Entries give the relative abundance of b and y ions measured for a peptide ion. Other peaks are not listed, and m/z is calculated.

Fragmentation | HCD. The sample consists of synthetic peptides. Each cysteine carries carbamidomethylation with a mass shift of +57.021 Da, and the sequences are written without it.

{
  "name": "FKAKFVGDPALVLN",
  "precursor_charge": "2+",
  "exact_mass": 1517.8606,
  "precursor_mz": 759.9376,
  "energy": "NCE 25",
  "m_z": [133.061, 246.145, 276.171, 345.213, 347.208, 458.297, 475.303, 531.293, 587.835, 622.371, 626.387, 637.369, 693.911, 721.440, 741.414, 778.461, 893.488, 1061.578, 1174.662, 1243.704, 1273.730],
  "i": [2.0, 11.0, 5.0, 5.0, 1.0, 1.0, 3.0, 14.0, 61.0, 4.0, 9.0, 100.0, 41.0, 11.0, 1.0, 2.0, 18.0, 7.0, 15.0, 2.0, 12.0],
  "ion": ["y1", "y2", "b2", "y3", "b3", "y4", "b4", "b10++", "b11++", "b5", "y6", "b12++", "b13++", "b6", "y7", "b7", "b8", "b10", "b11", "y12", "b12"]
}

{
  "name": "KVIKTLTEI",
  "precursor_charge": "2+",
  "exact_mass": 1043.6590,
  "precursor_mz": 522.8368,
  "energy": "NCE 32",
  "m_z": [132.102, 228.171, 261.145, 341.255, 362.192, 392.768, 457.289, 469.350, 475.276, 570.397, 576.324, 683.481, 704.419, 784.529, 817.503, 913.572, 916.571],
  "i": [65.9, 25.0, 15.9, 38.7, 18.2, 9.1, 22.7, 15.9, 4.5, 11.4, 9.1, 22.7, 45.4, 36.4, 100.0, 52.3, 45.4],
  "ion": ["y1", "b2", "y2", "b3", "y3", "b7++", "b8++", "b4", "y4", "b5", "y5", "b6", "y6", "b7", "y7", "b8", "y8"]
}

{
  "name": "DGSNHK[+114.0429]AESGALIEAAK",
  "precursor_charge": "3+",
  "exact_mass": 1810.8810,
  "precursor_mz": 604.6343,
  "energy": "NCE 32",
  "m_z": [147.113, 173.056, 218.150, 260.088, 289.187, 322.703, 377.167, 412.686, 418.230, 477.207, 511.190, 520.723, 531.314, 549.234, 584.753, 641.295, 644.398, 715.435, 719.886, 753.327, 772.456, 824.365, 859.488, 953.407, 988.531, 1059.568, 1168.498],
  "i": [28.0, 16.0, 28.0, 9.0, 40.0, 10.0, 6.0, 13.0, 66.0, 17.0, 19.0, 9.0, 98.0, 6.0, 18.0, 14.0, 88.0, 44.0, 14.0, 16.0, 84.0, 21.0, 100.0, 18.0, 31.0, 14.0, 8.0],
  "ion": ["y1", "b2", "y2", "b3", "y3", "y6++", "b6++", "b7++", "y4", "b8++", "b5", "b9++", "y5", "b10++", "b11++", "b12++", "y6", "y7", "y13++", "b6", "y8", "b7", "y9", "b8", "y10", "y11", "b11"]
}

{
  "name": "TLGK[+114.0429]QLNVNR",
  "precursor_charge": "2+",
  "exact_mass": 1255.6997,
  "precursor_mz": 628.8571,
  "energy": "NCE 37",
  "m_z": [175.119, 215.139, 289.162, 388.230, 493.281, 502.273, 514.298, 615.357, 743.416, 985.554, 1042.575],
  "i": [19.0, 14.0, 24.0, 19.0, 6.0, 39.0, 4.0, 64.0, 100.0, 19.0, 98.0],
  "ion": ["y1", "b2", "y2", "y3", "y7++", "y4", "b4", "y5", "y6", "y7", "y8"]
}

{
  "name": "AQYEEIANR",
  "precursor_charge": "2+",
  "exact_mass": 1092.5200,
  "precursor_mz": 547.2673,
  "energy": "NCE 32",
  "m_z": [175.119, 200.103, 289.162, 360.199, 363.166, 447.719, 473.283, 492.209, 602.326, 731.368, 894.432],
  "i": [6.0, 55.0, 5.0, 16.0, 5.0, 1.0, 19.0, 1.0, 32.0, 35.0, 100.0],
  "ion": ["y1", "b2", "y2", "y3", "b3", "y7++", "y4", "b4", "y5", "y6", "y7"]
}

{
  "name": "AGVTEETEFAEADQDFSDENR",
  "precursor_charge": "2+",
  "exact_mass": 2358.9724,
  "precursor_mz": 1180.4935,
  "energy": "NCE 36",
  "m_z": [129.066, 175.119, 228.134, 289.162, 329.182, 418.204, 458.225, 533.231, 587.267, 620.263, 688.315, 767.332, 772.318, 817.357, 882.359, 964.426, 1010.417, 1125.444, 1196.481, 1325.524, 1396.561, 1543.630, 1672.672, 1773.720, 1902.762],
  "i": [2.0, 31.0, 17.0, 58.0, 22.0, 82.0, 10.0, 18.0, 8.0, 30.0, 5.0, 100.0, 3.0, 3.0, 23.0, 3.0, 61.0, 31.0, 49.0, 33.0, 38.0, 33.0, 8.0, 10.0, 3.0],
  "ion": ["b2", "y1", "b3", "y2", "b4", "y3", "b5", "y4", "b6", "y5", "b7", "y6", "y13++", "b8", "y7", "b9", "y8", "y9", "y10", "y11", "y12", "y13", "y14", "y15", "y16"]
}

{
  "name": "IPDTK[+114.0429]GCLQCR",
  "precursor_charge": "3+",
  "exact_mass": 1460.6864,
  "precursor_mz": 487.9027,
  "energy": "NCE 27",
  "m_z": [175.119, 211.144, 232.108, 288.650, 335.150, 335.182, 368.665, 397.176, 443.708, 463.208, 518.245, 568.769, 576.292, 626.282, 674.808, 726.378, 736.323, 793.344, 886.409, 1035.482, 1136.530],
  "i": [3.0, 2.0, 1.0, 2.0, 9.0, 1.0, 1.0, 1.0, 4.0, 26.0, 4.0, 8.0, 14.0, 9.0, 100.0, 1.0, 5.0, 15.0, 3.0, 1.0, 1.0],
  "ion": ["y1", "b2", "y3++", "y4++", "y2", "b5++", "y5++", "y6++", "b7++", "y3", "y7++", "y8++", "y4", "y9++", "y10++", "b6", "y5", "y6", "b7", "y7", "y8"]
}

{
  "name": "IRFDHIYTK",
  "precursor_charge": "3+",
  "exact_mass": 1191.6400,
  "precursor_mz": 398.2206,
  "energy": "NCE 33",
  "m_z": [147.113, 248.160, 270.192, 331.187, 335.177, 391.719, 411.224, 417.261, 473.251, 524.308, 532.288, 669.347, 782.431],
  "i": [35.0, 33.0, 7.0, 3.0, 45.0, 9.0, 27.0, 3.0, 3.0, 9.0, 100.0, 93.0, 6.0],
  "ion": ["y1", "y2", "b2", "y5++", "b5++", "b6++", "y3", "b3", "b7++", "y4", "b4", "b5", "b6"]
}

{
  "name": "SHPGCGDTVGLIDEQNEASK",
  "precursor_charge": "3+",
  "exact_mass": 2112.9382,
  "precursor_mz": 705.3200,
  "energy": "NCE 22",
  "m_z": [147.113, 225.098, 234.145, 305.182, 484.698, 517.243, 541.240, 548.267, 573.786, 597.782, 602.296, 655.296, 676.326, 719.817, 805.369, 812.299, 840.868, 905.389, 911.368, 920.396, 968.389, 1033.480, 1081.473, 1203.585],
  "i": [5.6, 7.4, 13.0, 13.0, 14.8, 29.6, 46.3, 9.3, 5.6, 37.0, 11.1, 18.5, 18.5, 5.6, 16.7, 9.3, 5.6, 11.1, 14.8, 100.0, 20.4, 33.3, 46.3, 18.5],
  "ion": ["y1", "b2", "y2", "y3", "b10++", "y9++", "b11++", "y5", "y10++", "b12++", "y11++", "b13++", "y6", "b14++", "y7", "b8", "b16++", "b17++", "b9", "y8", "b10", "y9", "b11", "y11"]
}